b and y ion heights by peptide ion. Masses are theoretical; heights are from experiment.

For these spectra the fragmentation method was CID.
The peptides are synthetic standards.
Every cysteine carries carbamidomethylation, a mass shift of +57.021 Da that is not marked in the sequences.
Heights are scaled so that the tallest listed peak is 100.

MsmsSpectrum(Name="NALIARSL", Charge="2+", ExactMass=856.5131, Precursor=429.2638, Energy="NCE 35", mzs=np.array([132.10, 186.09, 219.13, 299.17, 336.72, 363.72, 372.24, 375.24, 412.26, 446.27, 483.29, 559.36, 639.39, 672.44, 726.43]), intensities=np.array([2, 16, 4, 66, 5, 4, 3, 7, 60, 86, 5, 100, 7, 47, 4]), assignment=["y1", "b2", "y2", "b3", "y6++", "b7++", "y7++", "y3", "b4", "y4", "b5", "y5", "b6", "y6", "b7"])

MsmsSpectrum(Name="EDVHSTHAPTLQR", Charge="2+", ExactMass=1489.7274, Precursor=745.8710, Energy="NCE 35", mzs=np.array([245.08, 303.18, 344.15, 416.26, 481.20, 505.77, 517.31, 568.24, 574.30, 614.36, 623.84, 669.28, 681.35, 685.40, 806.34, 822.46, 877.38, 923.51, 974.43, 1010.54, 1147.60, 1188.56, 1316.62]), intensities=np.array([1, 2, 1, 3, 10, 2, 2, 6, 20, 75, 100, 4, 9, 35, 8, 33, 29, 23, 3, 42, 2, 2, 6]), assignment=["b2", "y2", "b3", "y3", "b4", "y9++", "y4", "b5", "y10++", "y5", "y11++", "b6", "y12++", "y6", "b7", "y7", "b8", "y8", "b9", "y9", "y10", "b11", "b12"])

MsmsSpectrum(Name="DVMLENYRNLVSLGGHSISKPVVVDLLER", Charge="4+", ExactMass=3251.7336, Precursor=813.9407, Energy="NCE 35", mzs=np.array([304.16, 346.14, 417.25, 459.23, 511.24, 520.31, 530.33, 531.31, 550.32, 568.26, 569.32, 584.36, 588.27, 607.02, 624.81, 627.87, 636.03, 645.36, 667.01, 669.05, 674.34, 684.42, 702.31, 706.75, 717.86, 727.93, 738.72, 744.43, 771.07, 774.40, 796.46, 802.91, 804.09, 824.97, 831.42, 837.11, 843.49, 851.15, 853.48, 865.38, 870.14, 889.16, 899.95, 908.48, 910.03, 932.18, 942.56, 943.46, 953.54, 969.87, 983.87, 1000.01, 1003.08, 1013.55, 1021.48, 1026.88, 1039.61, 1043.52, 1046.58, 1059.62, 1107.57, 1116.64, 1135.52, 1156.10, 1167.71, 1205.63, 1248.60, 1254.74, 1347.67, 1367.83, 1418.75, 1434.70, 1454.86, 1547.79, 1661.83]), intensities=np.array([2, 7, 3, 3, 2, 23, 19, 11, 2, 9, 5, 4, 3, 6, 30, 2, 15, 24, 5, 5, 10, 5, 3, 3, 6, 17, 3, 37, 6, 3, 27, 8, 4, 8, 3, 7, 33, 10, 54, 3, 5, 23, 5, 20, 15, 52, 11, 10, 100, 41, 2, 17, 29, 75, 4, 10, 25, 17, 2, 3, 44, 4, 10, 1, 1, 2, 8, 5, 8, 2, 1, 3, 2, 2, 2]), assignment=["y2", "b3", "y3", "b4", "b8++", "y9++", "y4", "y14+++", "y15+++", "b9++", "y16+++", "y10++", "b5", "y17+++", "b10++", "y11++", "y18+++", "y5", "b18+++", "y19+++", "b11++", "y12++", "b6", "y20+++", "b12++", "y13++", "b20+++", "y6", "b21+++", "b13++", "y14++", "b14++", "b22+++", "y15++", "b15++", "b23+++", "y7", "y23+++", "y16++", "b7", "b24+++", "y24+++", "b16++", "b25+++", "y17++", "y25+++", "y8", "b17++", "y18++", "y26+++", "b27+++", "b18++", "y19++", "y27+++", "b8", "b28+++", "y9", "b19++", "y28+++", "y20++", "b20++", "y21++", "b9", "b21++", "y10", "b22++", "b10", "y11", "b11", "y12", "b26++", "b12", "y13", "b13", "b15"])

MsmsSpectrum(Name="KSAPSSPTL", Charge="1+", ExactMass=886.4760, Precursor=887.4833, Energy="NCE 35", mzs=np.array([330.20, 417.23, 471.26, 504.27, 558.29, 601.32, 655.34, 672.36, 756.39, 759.39]), intensities=np.array([25, 10, 3, 3, 28, 100, 2, 43, 13, 10]), assignment=["y3", "y4", "b5", "y5", "b6", "y6", "b7", "y7", "b8", "y8"])

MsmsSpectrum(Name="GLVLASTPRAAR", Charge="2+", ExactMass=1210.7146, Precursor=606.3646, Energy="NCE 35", mzs=np.array([175.12, 246.16, 270.18, 317.19, 336.20, 379.72, 383.27, 415.24, 448.27, 454.30, 471.78, 473.29, 483.79, 519.31, 521.31, 541.33, 570.35, 577.85, 642.38, 671.39, 739.43, 758.43, 829.46, 942.55, 966.57, 1037.61, 1041.62]), intensities=np.array([23, 21, 65, 5, 5, 21, 26, 37, 9, 35, 77, 16, 14, 19, 60, 28, 88, 37, 12, 33, 5, 63, 44, 16, 88, 100, 5]), assignment=["y1", "y2", "b3", "y3", "y6++", "y7++", "b4", "y8++", "b9++", "b5", "y9++", "y4", "b10++", "b11++", "y10++", "b6", "y5", "y11++", "b7", "y6", "b8", "y7", "y8", "y9", "b10", "b11", "y10"])

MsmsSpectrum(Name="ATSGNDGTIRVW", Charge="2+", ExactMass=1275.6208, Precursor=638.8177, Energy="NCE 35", mzs=np.array([205.10, 304.17, 317.15, 431.19, 460.27, 480.75, 487.24, 509.26, 536.77, 546.22, 552.78, 573.35, 603.24, 674.40, 704.28, 731.42, 817.37, 846.45, 960.49, 973.47, 1017.51, 1072.54, 1104.54]), intensities=np.array([21, 39, 2, 6, 100, 2, 24, 2, 48, 20, 87, 42, 15, 17, 4, 64, 13, 31, 13, 60, 20, 59, 25]), assignment=["y1", "y2", "b4", "b5", "y3", "y8++", "b10++", "y9++", "b11++", "b6", "y10++", "y4", "b7", "y5", "b8", "y6", "b9", "y7", "y8", "b10", "y9", "b11", "y10"])

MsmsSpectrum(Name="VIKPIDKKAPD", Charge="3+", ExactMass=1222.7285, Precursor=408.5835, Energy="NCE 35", mzs=np.array([213.16, 231.10, 279.67, 302.13, 337.18, 393.72, 430.23, 442.25, 497.33, 506.30, 558.32, 562.84, 666.42, 883.49]), intensities=np.array([6, 4, 10, 2, 1, 1, 2, 11, 67, 100, 2, 35, 5, 5]), assignment=["b2", "y2", "y5++", "y3", "y6++", "y7++", "y4", "y8++", "b9++", "y9++", "y5", "y10++", "b6", "y8"])

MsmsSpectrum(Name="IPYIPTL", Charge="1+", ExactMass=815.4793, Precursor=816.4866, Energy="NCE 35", mzs=np.array([233.15, 330.20, 374.21, 443.29, 487.29, 584.34, 685.39, 703.40]), intensities=np.array([6, 32, 92, 10, 100, 4, 14, 17]), assignment=["y2", "y3", "b3", "y4", "b4", "b5", "b6", "y6"])

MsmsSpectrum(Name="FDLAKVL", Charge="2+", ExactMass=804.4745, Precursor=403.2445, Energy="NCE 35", mzs=np.array([132.10, 231.17, 263.10, 272.20, 359.27, 376.19, 430.30, 447.22, 543.39, 575.32, 658.41, 674.39]), intensities=np.array([7, 4, 67, 2, 11, 18, 37, 5, 100, 6, 14, 21]), assignment=["y1", "y2", "b2", "y5++", "y3", "b3", "y4", "b4", "y5", "b5", "y6", "b6"])

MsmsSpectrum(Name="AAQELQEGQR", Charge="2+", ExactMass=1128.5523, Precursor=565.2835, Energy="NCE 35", mzs=np.array([175.12, 271.14, 303.18, 309.15, 360.20, 365.70, 400.18, 489.24, 494.25, 513.27, 529.76, 617.30, 641.33, 730.38, 770.37, 827.39, 859.43, 955.45, 987.49]), intensities=np.array([7, 11, 14, 1, 64, 2, 23, 73, 85, 64, 8, 100, 36, 52, 40, 13, 51, 17, 4]), assignment=["y1", "b3", "y2", "y5++", "y3", "y6++", "b4", "y4", "y8++", "b5", "y9++", "y5", "b6", "y6", "b7", "b8", "y7", "b9", "y8"])

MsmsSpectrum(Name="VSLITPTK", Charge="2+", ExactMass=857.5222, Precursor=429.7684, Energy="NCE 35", mzs=np.array([147.11, 187.11, 300.19, 336.72, 345.21, 380.23, 413.28, 446.26, 514.32, 559.34, 672.43, 712.42, 759.46]), intensities=np.array([3, 36, 7, 21, 11, 3, 18, 42, 3, 56, 100, 2, 25]), assignment=["y1", "b2", "b3", "y6++", "y3", "y7++", "b4", "y4", "b5", "y5", "y6", "b7", "y7"])

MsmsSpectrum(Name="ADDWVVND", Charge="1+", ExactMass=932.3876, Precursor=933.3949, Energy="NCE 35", mzs=np.array([302.10, 347.16, 446.22, 488.18, 587.25, 632.30, 686.31, 747.33, 800.36, 862.36]), intensities=np.array([6, 2, 5, 5, 74, 4, 100, 2, 43, 1]), assignment=["b3", "y3", "y4", "b4", "b5", "y5", "b6", "y6", "b7", "y7"])

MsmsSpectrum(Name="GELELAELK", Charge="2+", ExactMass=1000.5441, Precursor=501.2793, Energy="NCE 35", mzs=np.array([147.11, 187.07, 260.20, 300.16, 389.24, 408.25, 429.20, 460.28, 472.77, 542.28, 573.36, 613.32, 702.40, 742.36, 815.49, 855.45]), intensities=np.array([1, 28, 24, 23, 37, 64, 26, 46, 15, 28, 56, 29, 77, 31, 100, 18]), assignment=["y1", "b2", "y2", "b3", "y3", "y7++", "b4", "y4", "y8++", "b5", "y5", "b6", "y6", "b7", "y7", "b8"])

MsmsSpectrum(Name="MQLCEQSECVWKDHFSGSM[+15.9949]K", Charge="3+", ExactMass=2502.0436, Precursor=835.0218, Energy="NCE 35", mzs=np.array([260.11, 373.19, 405.18, 525.23, 526.75, 533.22, 619.78, 662.26, 669.32, 672.30, 749.33, 790.32, 809.36, 813.86, 857.37, 916.38, 921.40, 924.39, 985.92, 989.92, 1006.40, 1033.43, 1052.48, 1065.94, 1105.46, 1122.48, 1178.98, 1186.51, 1238.56]), intensities=np.array([7, 6, 1, 2, 1, 1, 2, 2, 2, 3, 16, 3, 7, 22, 10, 4, 7, 3, 18, 2, 2, 4, 2, 50, 1, 100, 4, 4, 1]), assignment=["b2", "b3", "y7++", "y5", "y9++", "b4", "y10++", "b5", "y11++", "y6", "y12++", "b6", "y7", "y13++", "y14++", "b14++", "y15++", "y8", "y16++", "b15++", "b8", "b16++", "y9", "y17++", "b18++", "y18++", "b19++", "y19++", "y10"])